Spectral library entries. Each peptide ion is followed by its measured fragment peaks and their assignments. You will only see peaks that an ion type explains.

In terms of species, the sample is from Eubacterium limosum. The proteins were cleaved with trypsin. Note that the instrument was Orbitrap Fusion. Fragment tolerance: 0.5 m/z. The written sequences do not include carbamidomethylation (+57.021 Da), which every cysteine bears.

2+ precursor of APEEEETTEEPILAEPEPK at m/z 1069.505
1669.81 (23) [b15 isotope];
1668.85 (19) [b15];
1582.91 (14) [y14];
1539.92 (27) [b14];
1468.88 (16) [b13];
1453.85 (24) [y13];
1355.75 (14) [b12];
1353.80 (26) [y12 isotope];
1352.78 (25) [y12];
1252.76 (20) [y11 isotope];
1251.78 (54) [y11];
1146.49 (23) [b10 isotope];
1145.56 (45) [b10];
1123.72 (30) [y10 isotope];
1122.71 (81) [y10];
1060.69 (25) [precursor-H2O 2+];
1017.59 (17) [b9 isotope];
1016.46 (25) [b9];
994.73 (37) [y9 isotope];
993.64 (100) [y9];
783.49 (20) [y7];
670.31 (29) [y6];
599.31 (22) [y5];
470.37 (33) [y4]
ID confidence: 99%